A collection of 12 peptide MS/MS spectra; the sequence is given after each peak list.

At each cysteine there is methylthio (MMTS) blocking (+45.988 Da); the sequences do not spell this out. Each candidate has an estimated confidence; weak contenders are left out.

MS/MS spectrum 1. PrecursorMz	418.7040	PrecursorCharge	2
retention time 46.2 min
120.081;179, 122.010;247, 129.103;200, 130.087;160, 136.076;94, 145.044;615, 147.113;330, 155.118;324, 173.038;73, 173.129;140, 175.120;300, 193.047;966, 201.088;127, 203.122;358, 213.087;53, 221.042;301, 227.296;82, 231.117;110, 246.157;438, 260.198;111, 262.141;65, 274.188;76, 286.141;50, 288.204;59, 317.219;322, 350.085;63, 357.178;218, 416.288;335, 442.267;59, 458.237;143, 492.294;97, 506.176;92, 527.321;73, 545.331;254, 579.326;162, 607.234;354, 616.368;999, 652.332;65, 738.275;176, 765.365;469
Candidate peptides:
#1 ACAEVGIK | firm
Modifications: only the fixed ones
Elemental formula: C34H61N9O11S2
Calculated monoisotopic mass: 835.3932 Da
Mass error: +0.3 ppm
Order not fixed by the main ion series: none
Peak assignments:
y1	147.113
y2	260.198
y3	317.219
y4	416.288
y5	545.331
y6	616.368
y7	765.365
b2	221.042
y1-H2O	129.103
y1-NH3	130.087
y5-H2O	527.321
a2	193.047
int(AE)	201.088
int(EVG)	286.141
int(CAE)	350.085
int(AEVG)	357.178

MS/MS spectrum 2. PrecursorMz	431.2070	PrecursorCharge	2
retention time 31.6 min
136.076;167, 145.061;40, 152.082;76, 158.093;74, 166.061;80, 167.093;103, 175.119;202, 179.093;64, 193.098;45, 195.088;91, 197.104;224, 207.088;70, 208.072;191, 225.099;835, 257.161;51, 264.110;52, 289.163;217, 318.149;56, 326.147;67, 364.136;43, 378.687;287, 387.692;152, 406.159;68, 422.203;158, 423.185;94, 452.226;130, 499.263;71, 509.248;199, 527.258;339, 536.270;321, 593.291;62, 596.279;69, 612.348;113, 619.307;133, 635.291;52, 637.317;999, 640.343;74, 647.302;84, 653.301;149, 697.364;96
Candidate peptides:
#1 SHTLCVR | firm
Modifications: only the fixed ones
Elemental formula: C34H60N12O10S2
Calculated monoisotopic mass: 860.3997 Da
Mass error: -0.3 ppm
Order not fixed by the main ion series: C5-V6
Peak assignments:
y1	175.119
y3	423.185
y4	536.270
y5	637.317
y6^2+	387.692
b2	225.099
b3	326.147
y1-NH3	158.093
y2-NH3	257.161
y3-NH3	406.159
y5-H2O	619.307
y6-H2O^2+	378.687
b2-H2O	207.088
a2	197.104
precursor-H2O^2+	422.203
int(TLC)	364.136

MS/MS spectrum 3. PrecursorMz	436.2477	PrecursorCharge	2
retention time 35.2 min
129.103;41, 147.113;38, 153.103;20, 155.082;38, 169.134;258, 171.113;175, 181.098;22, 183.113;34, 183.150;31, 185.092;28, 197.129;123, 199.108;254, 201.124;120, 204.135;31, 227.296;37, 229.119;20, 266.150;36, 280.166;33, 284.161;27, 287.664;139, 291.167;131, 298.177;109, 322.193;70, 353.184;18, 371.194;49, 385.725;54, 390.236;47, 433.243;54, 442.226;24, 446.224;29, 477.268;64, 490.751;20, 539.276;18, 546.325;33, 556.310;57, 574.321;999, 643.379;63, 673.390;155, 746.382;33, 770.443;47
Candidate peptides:
#1 TPVPSVSGK | firm
Modifications: none
Elemental formula: C38H66N10O13
Calculated monoisotopic mass: 870.4811 Da
Mass error: -0.3 ppm
Order not fixed by the main ion series: none
Peak assignments:
y1	147.113
y2	204.135
y3	291.167
y4	390.236
y5	477.268
y6	574.321
y6^2+	287.664
y7	673.390
y8	770.443
y8^2+	385.725
b2	199.108
b3	298.177
y1-H2O	129.103
y6-H2O	556.310
b2-H2O	181.098
b3-H2O	280.166
a2	171.113
int(PV-CO)	169.134
int(PS)	185.092
int(PV)	197.129
int(VPS-H2O)	266.150
int(VPS)	284.161
int(PSVS)	371.194

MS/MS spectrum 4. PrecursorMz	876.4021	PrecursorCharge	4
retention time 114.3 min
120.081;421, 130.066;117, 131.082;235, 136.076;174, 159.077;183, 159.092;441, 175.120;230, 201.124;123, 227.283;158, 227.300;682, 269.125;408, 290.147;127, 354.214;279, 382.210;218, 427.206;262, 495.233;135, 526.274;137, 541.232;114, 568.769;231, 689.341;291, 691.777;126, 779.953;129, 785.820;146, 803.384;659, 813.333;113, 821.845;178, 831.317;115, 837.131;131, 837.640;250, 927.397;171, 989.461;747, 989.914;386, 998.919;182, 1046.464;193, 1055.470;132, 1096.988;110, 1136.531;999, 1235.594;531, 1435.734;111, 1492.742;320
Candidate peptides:
#1 ASPGNIQGCDLHEGDWGQVGSIVFWNYVHDR | good
Modifications: only the fixed ones
Elemental formula: C154H220N44O47S2
Calculated monoisotopic mass: 3501.5619 Da
Mass error: +5.0 ppm
Order not fixed by the main ion series: A1-S2, P3-V19, G20-I22
Peak assignments:
y1	175.120
y2	290.147
y3	427.206
y4	526.274
y5	689.341
y6	803.384
y7	989.461
y7^2+	495.233
y8	1136.531
y8^2+	568.769
y9	1235.594
y12	1492.742
b2	159.077
a2	131.082
int(SI)	201.124
int(PGN)	269.125
int(PGNI)	382.210
imm(F)	120.081
imm(Y)	136.076
imm(W)	159.092

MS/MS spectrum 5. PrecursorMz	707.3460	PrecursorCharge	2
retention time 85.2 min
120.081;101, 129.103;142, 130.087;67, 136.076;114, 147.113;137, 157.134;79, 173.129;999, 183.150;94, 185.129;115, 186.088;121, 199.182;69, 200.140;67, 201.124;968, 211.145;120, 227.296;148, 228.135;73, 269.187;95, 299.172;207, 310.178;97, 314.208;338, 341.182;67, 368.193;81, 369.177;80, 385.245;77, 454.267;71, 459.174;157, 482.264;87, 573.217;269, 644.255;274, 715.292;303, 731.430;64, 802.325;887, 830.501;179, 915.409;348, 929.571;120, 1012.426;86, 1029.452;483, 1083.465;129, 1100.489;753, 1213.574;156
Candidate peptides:
#1 SLIANLSAANCYK | firm
Modifications: only the fixed ones
Elemental formula: C60H100N16O19S2
Calculated monoisotopic mass: 1412.6792 Da
Mass error: -1.2 ppm
Order not fixed by the main ion series: S1-L2
Peak assignments:
y1	147.113
y2	310.178
y3	459.174
y4	573.217
y5	644.255
y6	715.292
y7	802.325
y8	915.409
y9	1029.452
y10	1100.489
y11	1213.574
b2	201.124
b3	314.208
b4	385.245
y1-H2O	129.103
y1-NH3	130.087
y9-NH3	1012.426
y10-NH3	1083.465
b5-NH3	482.264
a2	173.129
int(IA-CO)	157.134
int(IA)	185.129
int(AN)	186.088
int(NL-CO)	200.140
int(NL)	228.135
int(IAN)	299.172
imm(Y)	136.076

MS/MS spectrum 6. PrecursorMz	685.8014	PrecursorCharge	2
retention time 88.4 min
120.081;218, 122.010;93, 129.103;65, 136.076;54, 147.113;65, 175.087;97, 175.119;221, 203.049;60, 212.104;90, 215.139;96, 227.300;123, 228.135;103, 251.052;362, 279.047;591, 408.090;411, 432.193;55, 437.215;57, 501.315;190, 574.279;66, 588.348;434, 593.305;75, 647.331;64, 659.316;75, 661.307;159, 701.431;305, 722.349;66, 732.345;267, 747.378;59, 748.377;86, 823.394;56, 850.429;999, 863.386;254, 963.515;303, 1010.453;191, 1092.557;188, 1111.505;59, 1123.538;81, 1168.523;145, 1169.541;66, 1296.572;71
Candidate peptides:
#1 CEEICLSGGLVR | firm
Modifications: only the fixed ones
Elemental formula: C54H95N15O18S4
Calculated monoisotopic mass: 1369.5862 Da
Mass error: +1.5 ppm
Order not fixed by the main ion series: C1-E2, G8-V11
Peak assignments:
y1	175.119
y5	501.315
y6	588.348
y7	701.431
y8	850.429
y9	963.515
y10	1092.557
b2	279.047
b3	408.090
a1	122.010
a2	251.052
int(GGL)	228.135

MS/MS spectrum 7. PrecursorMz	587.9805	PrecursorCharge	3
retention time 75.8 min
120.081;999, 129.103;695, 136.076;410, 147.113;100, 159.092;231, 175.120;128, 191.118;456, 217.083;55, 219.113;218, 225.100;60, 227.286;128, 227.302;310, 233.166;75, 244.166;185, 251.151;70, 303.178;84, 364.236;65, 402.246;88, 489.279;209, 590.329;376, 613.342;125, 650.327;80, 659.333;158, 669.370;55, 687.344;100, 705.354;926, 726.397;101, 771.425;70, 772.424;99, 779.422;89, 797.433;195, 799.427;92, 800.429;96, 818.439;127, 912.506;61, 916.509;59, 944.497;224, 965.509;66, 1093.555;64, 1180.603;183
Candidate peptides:
#1 AFLLHSQFIDTSVQR | firm
Modifications: none
Elemental formula: C80H124N22O23
Calculated monoisotopic mass: 1760.9210 Da
Mass error: -0.7 ppm
Order not fixed by the main ion series: A1-F2
Peak assignments:
y1	175.120
y2	303.178
y3	402.246
y4	489.279
y5	590.329
y6	705.354
y7	818.439
y8	965.509
y9	1093.555
y10	1180.603
y11^2+	659.333
y13^2+	772.424
b2	219.113
b6	669.370
b7	797.433
b8	944.497
y6-H2O	687.344
y7-H2O	800.429
y11-H2O^2+	650.327
b7-H2O	779.422
a2	191.118
a8	916.509
int(DT)	217.083
int(HS)	225.100
int(LH)	251.151
int(LLH)	364.236
imm(F)	120.081

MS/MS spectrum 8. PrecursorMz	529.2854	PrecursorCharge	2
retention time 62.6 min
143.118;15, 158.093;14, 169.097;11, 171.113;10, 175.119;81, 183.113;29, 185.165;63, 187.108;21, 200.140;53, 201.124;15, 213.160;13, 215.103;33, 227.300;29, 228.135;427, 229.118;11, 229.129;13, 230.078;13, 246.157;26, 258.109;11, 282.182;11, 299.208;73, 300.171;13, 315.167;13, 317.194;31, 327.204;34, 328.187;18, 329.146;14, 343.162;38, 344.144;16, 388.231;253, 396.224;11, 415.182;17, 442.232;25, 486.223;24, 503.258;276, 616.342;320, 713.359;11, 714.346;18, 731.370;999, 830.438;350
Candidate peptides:
#1 GGLVDIDAAAR | firm
Modifications: none
Elemental formula: C44H76N14O16
Calculated monoisotopic mass: 1056.5564 Da
Mass error: -0.1 ppm
Order not fixed by the main ion series: G1-L3
Peak assignments:
y1	175.119
y2	246.157
y3	317.194
y4	388.231
y5	503.258
y6	616.342
y7	731.370
y8	830.438
b3	228.135
b4	327.204
b5	442.232
y1-NH3	158.093
y2-NH3	229.129
y3-NH3	300.171
y7-H2O	713.359
y7-NH3	714.346
a3	200.140
a4	299.208
int(GL-CO)	143.118
int(GL)	171.113
int(LV-CO)	185.165
int(VD-CO)	187.108
int(DI-CO)	201.124
int(LV)	213.160
int(VD)	215.103
int(DI)	229.118
int(DAA)	258.109
int(LVD)	328.187
int(DAAA)	329.146
int(DID)	344.144
int(DIDA)	415.182

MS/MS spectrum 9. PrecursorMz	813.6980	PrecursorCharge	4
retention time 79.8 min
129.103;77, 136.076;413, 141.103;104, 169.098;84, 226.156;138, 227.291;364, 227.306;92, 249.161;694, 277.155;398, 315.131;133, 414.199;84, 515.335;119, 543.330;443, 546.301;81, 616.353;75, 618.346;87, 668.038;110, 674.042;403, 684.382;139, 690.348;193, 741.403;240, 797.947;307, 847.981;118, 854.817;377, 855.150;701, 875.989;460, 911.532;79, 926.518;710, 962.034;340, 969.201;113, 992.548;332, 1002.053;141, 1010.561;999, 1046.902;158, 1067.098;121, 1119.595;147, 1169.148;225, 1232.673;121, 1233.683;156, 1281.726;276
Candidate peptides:
#1 IYAENVPKGFLPATGVLNHYRPVAVSPSVR | good
Modifications: none
Elemental formula: C150H235N41O40
Calculated monoisotopic mass: 3250.7615 Da
Mass error: +0.4 ppm
Order not fixed by the main ion series: A3-V6, P7-K8, G9-F10, G15-V16, H19-R21, P22-R30
Peak assignments:
y9	911.532
y12^2+	684.382
y13^2+	741.403
y14^2+	797.947
y16^2+	875.989
y17^2+	926.518
y18^2+	962.034
y19^2+	1010.561
y19^3+	674.042
y20^2+	1067.098
y22^2+	1169.148
y24^2+	1281.726
y24^3+	854.817
y28^3+	992.548
y29^3+	1046.902
b2	277.155
b6	690.348
b10	1119.595
b11	1232.673
y19-NH3^2+	1002.053
a2	249.161
int(PA-CO)	141.103
int(PA)	169.098
int(PK)	226.156
int(AEN)	315.131
int(AENV)	414.199
int(PKGFL)	543.330
imm(Y)	136.076
y24^3+ iso1	855.150
b11 iso1	1233.683

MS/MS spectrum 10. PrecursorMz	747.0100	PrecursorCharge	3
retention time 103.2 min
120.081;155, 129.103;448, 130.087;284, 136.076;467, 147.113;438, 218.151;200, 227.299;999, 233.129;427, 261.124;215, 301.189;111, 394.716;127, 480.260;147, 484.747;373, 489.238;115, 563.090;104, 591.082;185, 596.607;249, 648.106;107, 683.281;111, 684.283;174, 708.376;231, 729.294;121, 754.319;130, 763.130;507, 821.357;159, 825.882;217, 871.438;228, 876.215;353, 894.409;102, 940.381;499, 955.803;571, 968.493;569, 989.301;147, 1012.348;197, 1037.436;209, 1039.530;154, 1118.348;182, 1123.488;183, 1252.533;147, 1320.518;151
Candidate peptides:
#1 GEAPHADFDPYAPYVEWFK | good
Modifications: none
Elemental formula: C108H139N23O30
Calculated monoisotopic mass: 2238.0058 Da
Mass error: +1.0 ppm
Order not fixed by the main ion series: G1-D9, V15-E16, W17-F18
Peak assignments:
y1	147.113
y3	480.260
y5	708.376
y6	871.438
y7	968.493
y7^2+	484.747
y8	1039.530
b9	940.381
b10	1037.436
y1-H2O	129.103
y1-NH3	130.087
int(PYVE)	489.238
int(PHADFD)	683.281
imm(F)	120.081
imm(Y)	136.076

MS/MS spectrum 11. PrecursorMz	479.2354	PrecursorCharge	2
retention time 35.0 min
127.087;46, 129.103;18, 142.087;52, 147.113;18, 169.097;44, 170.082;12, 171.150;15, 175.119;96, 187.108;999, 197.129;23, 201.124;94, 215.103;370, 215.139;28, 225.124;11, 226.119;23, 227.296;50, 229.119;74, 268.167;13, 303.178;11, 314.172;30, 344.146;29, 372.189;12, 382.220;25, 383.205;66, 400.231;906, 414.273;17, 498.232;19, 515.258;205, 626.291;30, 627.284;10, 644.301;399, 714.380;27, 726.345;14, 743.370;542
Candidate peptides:
#1 DVVEDPQR | firm
Modifications: none
Elemental formula: C39H64N12O16
Calculated monoisotopic mass: 956.4563 Da
Mass error: -0.1 ppm
Order not fixed by the main ion series: D1-V2
Peak assignments:
y1	175.119
y2	303.178
y3	400.231
y4	515.258
y5	644.301
y6	743.370
y6^2+	372.189
b2	215.103
b3	314.172
y3-H2O	382.220
y3-NH3	383.205
y4-NH3	498.232
y5-H2O	626.291
y6-NH3	726.345
a2	187.108
int(VE-CO)	201.124
int(PQ)	226.119
int(VE)	229.119
int(VED)	344.146

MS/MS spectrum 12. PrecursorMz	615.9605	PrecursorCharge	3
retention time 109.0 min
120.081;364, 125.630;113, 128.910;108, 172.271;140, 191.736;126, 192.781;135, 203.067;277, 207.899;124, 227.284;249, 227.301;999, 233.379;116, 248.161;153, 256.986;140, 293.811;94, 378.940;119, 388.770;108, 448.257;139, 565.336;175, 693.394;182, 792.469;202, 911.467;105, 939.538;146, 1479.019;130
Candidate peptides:
#1 SDADGTMTQFVQGFITK | good
Modifications: none
Elemental formula: C80H124N20O28S
Calculated monoisotopic mass: 1844.8615 Da
Mass error: -1.0 ppm
Order not fixed by the main ion series: S1-D2, A3-Q9, G13-I15, T16-K17
Peak assignments:
y2	248.161
y5	565.336
y6	693.394
y7	792.469
y8	939.538
b2	203.067
imm(F)	120.081

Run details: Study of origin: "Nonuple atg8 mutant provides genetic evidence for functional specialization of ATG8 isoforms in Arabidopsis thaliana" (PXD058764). Sample organism: Arabidopsis thaliana. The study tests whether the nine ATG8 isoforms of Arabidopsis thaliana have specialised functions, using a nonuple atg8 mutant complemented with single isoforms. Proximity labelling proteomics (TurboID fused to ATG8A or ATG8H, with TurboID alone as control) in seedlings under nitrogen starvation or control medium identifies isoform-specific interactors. Experimental condition: strain: Col-0; material: seedlings, 7-day-old; extract: streptavidin pull-down of biotinylated proteins, on-bead trypsin digest. The digesting enzyme was trypsin. Setup: Orbitrap Exploris 480, HCD.